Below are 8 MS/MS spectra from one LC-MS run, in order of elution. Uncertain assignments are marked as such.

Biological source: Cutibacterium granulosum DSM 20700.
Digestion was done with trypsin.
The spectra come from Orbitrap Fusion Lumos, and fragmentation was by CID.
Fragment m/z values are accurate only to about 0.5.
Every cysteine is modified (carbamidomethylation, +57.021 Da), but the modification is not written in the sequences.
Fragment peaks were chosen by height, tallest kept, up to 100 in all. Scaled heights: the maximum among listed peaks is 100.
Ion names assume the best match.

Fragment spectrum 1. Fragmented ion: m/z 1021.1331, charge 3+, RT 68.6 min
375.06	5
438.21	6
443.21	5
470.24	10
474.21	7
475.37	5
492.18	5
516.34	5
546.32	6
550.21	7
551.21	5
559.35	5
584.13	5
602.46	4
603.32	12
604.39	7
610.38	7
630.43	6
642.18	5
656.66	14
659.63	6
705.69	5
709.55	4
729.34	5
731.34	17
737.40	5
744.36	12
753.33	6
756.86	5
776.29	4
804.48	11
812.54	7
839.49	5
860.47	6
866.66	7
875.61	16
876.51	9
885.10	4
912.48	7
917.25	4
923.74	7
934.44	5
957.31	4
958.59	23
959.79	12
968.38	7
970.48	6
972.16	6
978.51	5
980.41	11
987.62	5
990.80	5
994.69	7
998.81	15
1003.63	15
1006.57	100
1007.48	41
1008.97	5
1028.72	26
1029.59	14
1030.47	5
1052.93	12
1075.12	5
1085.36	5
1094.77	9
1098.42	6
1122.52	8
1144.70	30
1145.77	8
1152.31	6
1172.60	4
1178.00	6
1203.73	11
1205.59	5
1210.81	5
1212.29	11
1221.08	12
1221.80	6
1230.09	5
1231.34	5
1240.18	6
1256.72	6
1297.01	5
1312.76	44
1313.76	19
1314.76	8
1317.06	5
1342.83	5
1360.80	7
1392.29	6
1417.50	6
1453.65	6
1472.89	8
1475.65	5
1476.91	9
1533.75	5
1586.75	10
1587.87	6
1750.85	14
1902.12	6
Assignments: 474.21 -> y3, 603.32 -> y4, 731.34 -> y5, 958.59 -> y7, 1144.70 -> y9, 1312.76 -> y11, 1472.89 -> y12, 1586.75 -> y14, 980.41 -> y17++, 1028.72 -> y18++, 516.34 -> b4, 744.36 -> b6, 1006.57 -> b8, 1360.80 -> b11, 1475.65 -> b12, 1052.93 -> b19++, 1230.09 -> b22++, 1221.08 -> b22-H2O++, 875.61 -> b7 or b15++, 1007.48 -> b8 iso1, 1145.77 -> y9 iso1, 1313.76 -> y11 iso1, 1587.87 -> y14 iso1
Match: RPVYLDMMPPCN(deam)GGCPAGENIQEWLR
Confidence: strong
Calculated monoisotopic mass: 3060.3714 Da
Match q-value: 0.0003
Observed mass: 3060.377 Da

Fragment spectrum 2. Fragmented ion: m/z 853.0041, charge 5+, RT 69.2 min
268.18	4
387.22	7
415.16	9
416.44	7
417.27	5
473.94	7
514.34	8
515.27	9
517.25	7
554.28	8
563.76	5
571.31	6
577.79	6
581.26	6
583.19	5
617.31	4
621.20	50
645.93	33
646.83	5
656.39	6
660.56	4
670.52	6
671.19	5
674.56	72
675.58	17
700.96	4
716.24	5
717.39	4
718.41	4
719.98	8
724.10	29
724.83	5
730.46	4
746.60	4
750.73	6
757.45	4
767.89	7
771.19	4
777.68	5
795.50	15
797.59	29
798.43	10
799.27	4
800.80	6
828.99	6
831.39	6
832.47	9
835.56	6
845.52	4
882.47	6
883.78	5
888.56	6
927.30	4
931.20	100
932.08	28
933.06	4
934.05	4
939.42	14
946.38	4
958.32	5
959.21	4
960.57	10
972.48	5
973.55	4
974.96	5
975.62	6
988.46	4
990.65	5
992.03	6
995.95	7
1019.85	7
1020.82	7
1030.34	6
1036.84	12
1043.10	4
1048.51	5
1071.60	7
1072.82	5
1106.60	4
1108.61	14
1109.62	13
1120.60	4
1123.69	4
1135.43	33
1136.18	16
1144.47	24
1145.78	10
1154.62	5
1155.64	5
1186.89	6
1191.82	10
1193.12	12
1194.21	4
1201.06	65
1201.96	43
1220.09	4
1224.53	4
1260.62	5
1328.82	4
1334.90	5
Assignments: 554.28 -> y5, 831.39 -> y7, 946.38 -> y8, 645.93 -> y12++, 674.56 -> y13++, 797.59 -> y15++, 931.20 -> y18++, 1036.84 -> y28+++, 795.50 -> b8, 719.98 -> b14++, 1201.06 -> b22++, 939.42 -> b26+++, 1135.43 -> b21-H2O++ or b12-H2O, 1144.47 -> b21++ or b33+++
Match: IAPGAHFTMGGLWVN(deam)YDHMSTIPGLFVGGEASN(deam)NYHGANR
Confidence: very weak
Lower-ranked matches: IAPGAHFTMGGLWVN(deam)YDHMSTIPGLFVGGEASNN(deam)YHGANR [very weak]; IAPGAHFTMGGLWVNYDHMSTIPGLFVGGEASNN(deam)YHGANR as its M+1 isotope [very weak]
Observed mass: 4259.984 Da

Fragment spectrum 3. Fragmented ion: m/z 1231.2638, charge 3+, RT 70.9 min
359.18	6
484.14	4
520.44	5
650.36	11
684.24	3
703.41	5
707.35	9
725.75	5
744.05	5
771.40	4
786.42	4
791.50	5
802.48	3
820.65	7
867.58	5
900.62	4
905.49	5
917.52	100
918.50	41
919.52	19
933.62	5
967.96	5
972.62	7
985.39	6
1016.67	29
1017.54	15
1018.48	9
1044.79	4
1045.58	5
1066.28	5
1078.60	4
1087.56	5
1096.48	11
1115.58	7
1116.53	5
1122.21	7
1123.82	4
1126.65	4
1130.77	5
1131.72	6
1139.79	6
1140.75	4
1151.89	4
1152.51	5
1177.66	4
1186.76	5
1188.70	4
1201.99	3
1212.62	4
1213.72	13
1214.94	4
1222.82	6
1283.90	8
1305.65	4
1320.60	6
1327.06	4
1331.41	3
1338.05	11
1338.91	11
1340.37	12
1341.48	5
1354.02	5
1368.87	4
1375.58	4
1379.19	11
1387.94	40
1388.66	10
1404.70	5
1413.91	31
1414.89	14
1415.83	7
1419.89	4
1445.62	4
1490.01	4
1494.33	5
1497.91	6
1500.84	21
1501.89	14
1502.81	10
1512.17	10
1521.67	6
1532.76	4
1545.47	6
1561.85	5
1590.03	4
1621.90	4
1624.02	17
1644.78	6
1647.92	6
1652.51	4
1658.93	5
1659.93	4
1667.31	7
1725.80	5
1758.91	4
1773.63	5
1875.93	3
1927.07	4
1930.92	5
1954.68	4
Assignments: 359.18 -> y3, 650.36 -> y6, 820.65 -> y8, 917.52 -> y9, 1016.67 -> y10, 1413.91 -> y14, 707.35 -> y14++, 1500.84 -> y15, 1647.92 -> y16, 1404.70 -> b12, 1532.76 -> b13, 1096.48 -> b19++, 1188.70 -> b21++, 1338.91 -> b24++, 1624.02 -> b30++, 802.48 -> y8-H2O, 1379.19 -> b25-H2O++, 1305.65 -> a11, 918.50 -> y9 iso1, 1017.54 -> y10 iso1, 1414.89 -> y14 iso1, 1501.89 -> y15 iso1
Match: FTLN(deam)EN(deam)PTNHYAQIEQAAFSPSNVVPGIGFSPDK
Confidence: moderate
Lower-ranked matches: FTLN(deam)ENPTN(deam)HYAQIEQAAFSPSNVVPGIGFSPDK [very weak]
Positional isomers that this scan does not fully resolve.
Observed mass: 3690.770 Da

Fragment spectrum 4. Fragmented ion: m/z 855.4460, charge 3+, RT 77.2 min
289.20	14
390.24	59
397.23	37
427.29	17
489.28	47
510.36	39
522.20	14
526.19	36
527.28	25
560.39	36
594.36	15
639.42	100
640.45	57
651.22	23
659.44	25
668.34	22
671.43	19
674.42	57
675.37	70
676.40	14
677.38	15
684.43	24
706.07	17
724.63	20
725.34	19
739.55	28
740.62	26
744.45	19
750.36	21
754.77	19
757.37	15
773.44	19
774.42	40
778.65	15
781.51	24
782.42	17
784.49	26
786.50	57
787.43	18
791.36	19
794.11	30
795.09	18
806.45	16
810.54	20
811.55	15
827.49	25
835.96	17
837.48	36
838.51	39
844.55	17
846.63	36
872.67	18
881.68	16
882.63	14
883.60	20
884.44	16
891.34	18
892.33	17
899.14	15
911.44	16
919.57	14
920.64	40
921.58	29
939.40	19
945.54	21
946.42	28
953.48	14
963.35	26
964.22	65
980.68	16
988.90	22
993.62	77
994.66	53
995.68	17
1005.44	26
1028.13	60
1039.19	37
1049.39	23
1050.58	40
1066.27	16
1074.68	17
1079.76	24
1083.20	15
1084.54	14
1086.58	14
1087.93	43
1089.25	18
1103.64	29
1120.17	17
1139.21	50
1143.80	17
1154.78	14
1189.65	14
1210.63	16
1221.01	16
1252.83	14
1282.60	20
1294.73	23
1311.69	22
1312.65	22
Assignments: 289.20 -> y3, 390.24 -> y4, 489.28 -> y5, 560.39 -> y6, 675.37 -> y7, 774.42 -> y8, 1050.58 -> y10, 786.50 -> y15++, 1028.13 -> y19++, 1084.54 -> y20++, 1120.17 -> y21++, 397.23 -> b4, 510.36 -> b5, 639.42 -> b6, 993.62 -> b9, 1294.73 -> b12, 945.54 -> b17++, 1087.93 -> b20++, 757.37 -> y8-NH3, 994.66 -> b9 iso1
Match: VIIAIEPQEPGFGYEFVN(deam)AVTGGR
Confidence: very strong
Calculated monoisotopic mass: 2563.2959 Da
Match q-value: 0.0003
Observed mass: 2563.316 Da

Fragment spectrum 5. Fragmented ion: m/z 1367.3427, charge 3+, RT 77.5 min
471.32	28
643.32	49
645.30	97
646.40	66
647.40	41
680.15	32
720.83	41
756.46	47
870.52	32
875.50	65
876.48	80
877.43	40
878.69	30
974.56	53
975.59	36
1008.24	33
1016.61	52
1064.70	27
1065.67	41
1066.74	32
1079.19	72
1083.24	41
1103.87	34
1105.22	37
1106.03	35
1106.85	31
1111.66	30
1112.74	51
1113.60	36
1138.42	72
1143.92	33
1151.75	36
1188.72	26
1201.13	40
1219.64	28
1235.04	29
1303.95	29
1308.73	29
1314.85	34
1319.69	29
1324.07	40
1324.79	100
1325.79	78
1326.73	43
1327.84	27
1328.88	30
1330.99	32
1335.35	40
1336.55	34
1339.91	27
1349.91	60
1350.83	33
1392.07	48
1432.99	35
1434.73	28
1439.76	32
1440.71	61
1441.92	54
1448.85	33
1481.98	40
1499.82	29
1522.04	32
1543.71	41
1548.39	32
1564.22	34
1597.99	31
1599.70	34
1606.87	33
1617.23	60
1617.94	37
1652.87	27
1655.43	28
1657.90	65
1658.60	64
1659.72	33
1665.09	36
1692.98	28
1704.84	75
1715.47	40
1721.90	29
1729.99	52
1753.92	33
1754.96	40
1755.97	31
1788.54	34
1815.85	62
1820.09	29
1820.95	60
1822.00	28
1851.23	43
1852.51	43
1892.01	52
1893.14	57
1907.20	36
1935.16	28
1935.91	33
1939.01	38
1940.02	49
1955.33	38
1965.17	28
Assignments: 645.30 -> y6, 875.50 -> y8, 974.56 -> y9, 1111.66 -> y10, 1324.79 -> y13, 1439.76 -> y14, 1652.87 -> y17, 1753.92 -> y18, 1815.85 -> y34++, 1851.23 -> y35++, 471.32 -> b5, 643.32 -> b7, 756.46 -> b8, 1016.61 -> b10, 1188.72 -> b12, 1319.69 -> b13, 1434.73 -> b14, 1721.90 -> b16, 1820.95 -> b17, 975.59 -> y9 iso1, 1325.79 -> y13 iso1, 1754.96 -> y18 iso1, 1822.00 -> b17 iso1
Match: AKAEAGDLLFGN(deam)MDTWVLWNLTGGVN(deam)GGVHVTEPTNASR
Confidence: weak
Lower-ranked matches: AKAEAGDLLFGNMDTWVLWNLTGGVN(deam)GGVHVTEPTNASR as its M+1 isotope [very weak]
A deamidated peptide is hard to tell from a heavier isotope of the unmodified one.
Observed mass: 4099.006 Da

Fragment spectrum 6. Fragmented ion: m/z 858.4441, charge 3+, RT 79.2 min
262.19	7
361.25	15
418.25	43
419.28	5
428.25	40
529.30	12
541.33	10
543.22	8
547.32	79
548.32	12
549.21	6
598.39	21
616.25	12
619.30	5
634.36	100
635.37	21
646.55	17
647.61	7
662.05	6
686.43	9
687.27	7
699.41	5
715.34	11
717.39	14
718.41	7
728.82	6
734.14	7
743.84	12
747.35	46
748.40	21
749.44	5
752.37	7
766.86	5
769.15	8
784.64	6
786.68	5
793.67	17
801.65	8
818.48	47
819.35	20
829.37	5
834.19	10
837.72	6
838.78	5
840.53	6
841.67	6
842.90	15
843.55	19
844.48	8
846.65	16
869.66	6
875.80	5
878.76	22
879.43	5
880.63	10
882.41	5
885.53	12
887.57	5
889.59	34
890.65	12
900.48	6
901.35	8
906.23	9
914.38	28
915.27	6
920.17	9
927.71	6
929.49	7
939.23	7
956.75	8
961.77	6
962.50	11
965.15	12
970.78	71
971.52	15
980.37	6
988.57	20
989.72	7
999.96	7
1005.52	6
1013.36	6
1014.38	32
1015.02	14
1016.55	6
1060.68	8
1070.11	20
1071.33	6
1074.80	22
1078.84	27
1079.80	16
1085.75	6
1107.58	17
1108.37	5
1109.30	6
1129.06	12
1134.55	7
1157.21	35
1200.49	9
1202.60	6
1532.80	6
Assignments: 262.19 -> y2, 361.25 -> y3, 418.25 -> y4, 547.32 -> y5, 634.36 -> y6, 747.35 -> y7, 818.48 -> y8, 889.59 -> y9, 988.57 -> y10, 1202.60 -> y12, 715.34 -> b7, 901.35 -> b9, 686.43 -> b13++, 743.84 -> b14++, 793.67 -> b15++, 842.90 -> b16++, 878.76 -> b17++, 914.38 -> b18++, 970.78 -> b19++, 1014.38 -> b20++, 1078.84 -> b21++, 1200.49 -> b24++, 529.30 -> y5-H2O, 616.25 -> y6-H2O, 971.52 -> y10-NH3, 834.19 -> b16-H2O++, 428.25 -> a4, 419.28 -> y4 iso1, 548.32 -> y5 iso1, 635.37 -> y6 iso1, 748.40 -> y7 iso1, 819.35 -> y8 iso1, 890.65 -> y9 iso1, 989.72 -> y10 iso1
Match: TKEPGSN(deam)GEPLFLDVVAALSEGVSR
Confidence: moderate
Observed mass: 2572.310 Da

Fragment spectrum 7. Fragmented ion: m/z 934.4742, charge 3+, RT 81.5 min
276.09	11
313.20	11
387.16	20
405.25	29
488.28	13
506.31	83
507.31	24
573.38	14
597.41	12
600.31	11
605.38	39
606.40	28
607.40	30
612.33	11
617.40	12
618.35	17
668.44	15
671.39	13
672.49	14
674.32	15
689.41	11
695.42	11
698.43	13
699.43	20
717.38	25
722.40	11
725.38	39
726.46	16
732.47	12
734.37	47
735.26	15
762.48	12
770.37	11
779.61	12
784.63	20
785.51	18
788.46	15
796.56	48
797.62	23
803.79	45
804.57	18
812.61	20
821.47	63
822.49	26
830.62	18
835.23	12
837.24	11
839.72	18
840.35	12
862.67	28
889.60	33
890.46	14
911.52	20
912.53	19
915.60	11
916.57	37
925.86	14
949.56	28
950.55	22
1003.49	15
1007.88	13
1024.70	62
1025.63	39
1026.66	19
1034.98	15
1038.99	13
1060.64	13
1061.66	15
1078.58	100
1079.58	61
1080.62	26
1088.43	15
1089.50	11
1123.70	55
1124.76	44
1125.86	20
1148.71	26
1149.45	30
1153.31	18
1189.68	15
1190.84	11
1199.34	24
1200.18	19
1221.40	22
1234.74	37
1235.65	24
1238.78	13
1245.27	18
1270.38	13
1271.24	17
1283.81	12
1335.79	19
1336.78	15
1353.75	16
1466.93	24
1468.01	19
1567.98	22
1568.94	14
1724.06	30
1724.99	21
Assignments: 276.09 -> y2, 405.25 -> y3, 506.31 -> y4, 605.38 -> y5, 734.37 -> y6, 821.47 -> y7, 949.56 -> y8, 1078.58 -> y9, 1234.74 -> y11, 889.60 -> y16++, 1003.49 -> y18++, 1038.99 -> y19++, 1153.31 -> y21++, 1245.27 -> y23++, 313.20 -> b3, 612.33 -> b6, 796.56 -> b8, 911.52 -> b9, 1024.70 -> b10, 1123.70 -> b11, 1238.78 -> b12, 1353.75 -> b13, 1466.93 -> b14, 1567.98 -> b15, 784.63 -> b15++, 1724.06 -> b17, 862.67 -> b17++, 1148.71 -> b22++, 1199.34 -> b23++, 488.28 -> y4-H2O, 717.38 -> y6-NH3, 668.44 -> y12++ or b13-H2O++, 1335.79 -> y12 or b13-H2O, 507.31 -> y4 iso1, 735.26 -> y6 iso1, 797.62 -> b8 iso1, 822.49 -> y7 iso1, 1025.63 -> b10 iso1, 1079.58 -> y9 iso1, 1124.76 -> b11 iso1, 1235.65 -> y11 iso1, 1468.01 -> b14 iso1, 1568.94 -> b15 iso1, 1724.99 -> b17 iso1
Match: AQILADLADIVN(deam)DITGVEQSEVTEEK
Confidence: strong
Calculated monoisotopic mass: 2800.3866 Da
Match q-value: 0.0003
Observed mass: 2800.401 Da

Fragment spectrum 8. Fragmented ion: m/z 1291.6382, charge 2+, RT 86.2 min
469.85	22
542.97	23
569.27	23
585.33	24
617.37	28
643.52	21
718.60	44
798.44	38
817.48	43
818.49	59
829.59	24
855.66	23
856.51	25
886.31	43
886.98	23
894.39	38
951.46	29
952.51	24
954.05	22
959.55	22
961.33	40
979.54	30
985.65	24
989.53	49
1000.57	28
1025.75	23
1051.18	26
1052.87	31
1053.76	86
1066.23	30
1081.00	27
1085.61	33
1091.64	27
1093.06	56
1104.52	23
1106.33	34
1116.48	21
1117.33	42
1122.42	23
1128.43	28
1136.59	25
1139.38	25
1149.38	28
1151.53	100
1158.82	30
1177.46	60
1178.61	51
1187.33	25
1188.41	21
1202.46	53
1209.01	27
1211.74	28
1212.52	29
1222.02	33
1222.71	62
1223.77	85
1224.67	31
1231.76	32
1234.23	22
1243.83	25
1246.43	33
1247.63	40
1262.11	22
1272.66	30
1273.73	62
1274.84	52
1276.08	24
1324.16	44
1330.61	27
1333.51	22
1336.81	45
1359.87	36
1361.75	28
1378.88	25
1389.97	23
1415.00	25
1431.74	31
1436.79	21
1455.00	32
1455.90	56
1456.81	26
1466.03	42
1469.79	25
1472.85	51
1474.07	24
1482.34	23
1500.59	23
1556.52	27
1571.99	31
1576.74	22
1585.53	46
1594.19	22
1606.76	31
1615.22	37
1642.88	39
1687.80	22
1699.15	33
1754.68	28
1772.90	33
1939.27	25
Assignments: 979.54 -> y8, 1151.53 -> y10, 1222.71 -> y11, 1472.85 -> y13, 1052.87 -> y19++, 1246.43 -> b12, 1091.64 -> b11-H2O
Match: GSAFDGAFNELHIAATTQAIVEYR as its M+1 isotope
Confidence: weak
Lower-ranked matches: GSAFDGAFN(deam)ELHIAATTQAIVEYR [very weak]
A deamidated peptide is hard to tell from a heavier isotope of the unmodified one.
Observed mass: 2581.262 Da (M+1 peak)